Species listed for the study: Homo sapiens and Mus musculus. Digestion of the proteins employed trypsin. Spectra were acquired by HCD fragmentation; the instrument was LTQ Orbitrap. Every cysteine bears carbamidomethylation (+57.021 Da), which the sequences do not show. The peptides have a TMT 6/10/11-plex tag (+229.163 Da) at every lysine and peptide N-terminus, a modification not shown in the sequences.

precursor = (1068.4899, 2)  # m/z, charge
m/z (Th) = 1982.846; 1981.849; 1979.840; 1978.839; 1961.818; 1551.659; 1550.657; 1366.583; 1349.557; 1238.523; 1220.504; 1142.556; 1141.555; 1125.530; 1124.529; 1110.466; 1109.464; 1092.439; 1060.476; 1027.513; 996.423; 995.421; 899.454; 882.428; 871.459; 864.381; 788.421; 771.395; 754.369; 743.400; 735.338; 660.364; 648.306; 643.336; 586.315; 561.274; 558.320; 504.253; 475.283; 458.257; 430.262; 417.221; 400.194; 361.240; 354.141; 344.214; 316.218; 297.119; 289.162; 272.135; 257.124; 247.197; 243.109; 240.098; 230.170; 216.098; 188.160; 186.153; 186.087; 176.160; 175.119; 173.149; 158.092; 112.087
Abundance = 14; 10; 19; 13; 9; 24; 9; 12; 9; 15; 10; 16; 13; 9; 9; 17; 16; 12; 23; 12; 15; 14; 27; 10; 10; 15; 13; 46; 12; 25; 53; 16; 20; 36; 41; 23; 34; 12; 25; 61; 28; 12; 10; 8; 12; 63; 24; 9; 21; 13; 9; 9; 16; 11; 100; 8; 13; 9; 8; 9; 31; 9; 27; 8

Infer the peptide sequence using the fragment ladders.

The 2+ precursor ion, m/z 1068.4899, has neutral mass 2134.965 Da.

y ladder, read from the C-terminal end, beginning with water plus a proton (19.018):
y1 175.119: +156.101 = R
y ion 289.162: +114.043 = tentatively N, or G + G
y ion 417.221: +128.059 = Q
y ion 504.253: +87.032 = S
y ion 561.274: +57.021 = G
y ion 648.306: +87.032 = S
y ion 735.338: +87.032 = S
y ion 864.381: +129.043 = E
y ion 995.421: +131.040 = M
y ion 1109.464: +114.043 = N
y ion 1550.657: +441.193 = an unresolved gap
Between the last y ion and the whole peptide (MH+): 585.32 = an unresolved gap

Stepping through the b ions from the N-terminus, beginning from a proton (1.007):
b1 344.214: +343.207 = N with the terminal +229.16
b2 458.257: +114.043 = N
b3 586.315: +128.058 = Q
b4 643.336: +57.021 = G
b5 771.395: +128.059 = Q
b6 899.454: +128.059 = Q
b7 1027.513: +128.059 = Q
b8 1141.555: +114.042 = N

So far the sequence reads NNQGQQQNMESSGSQ<gap 114.043>R, with masses in place of the unread parts.

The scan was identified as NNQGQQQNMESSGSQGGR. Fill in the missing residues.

114.043 = GG (calculated 114.043)
Whole peptide: calculated 2134.961 Da, measured 2134.965.

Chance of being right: 99%
Assigned peaks: whole tag (230.170), b1 (344.214), b2 (458.257), y8 (735.338), b5 (771.395), b3 (586.315), b4 (643.336), a3 (558.320), y1 (175.119), a2 (430.262), y1-NH3 (158.092), b6 (899.454), a5 (743.400), a1 (316.218), y6 (561.274), y3 (289.162), y7 (648.306), y11 isotope (1110.466), int. NQ (243.109), y11 (1109.464), b8 isotope (1142.556), y10 isotope (996.423), y9 (864.381), y10 (995.421), b8 (1141.555), y3-NH3 (272.135), y4 (417.221), b7 (1027.513), b5-NH3 (754.369), y5 (504.253), y11-NH3 (1092.439), a6 (871.459), y4-NH3 (400.194), b6-NH3 (882.428), y12-NH3 (1220.504), b8-NH3 isotope (1125.530), int. QQ (257.124), y15 (1550.657), b8-NH3 (1124.529), int. QG (186.087), immonium R-NH3 (112.087), int. SQ (216.098)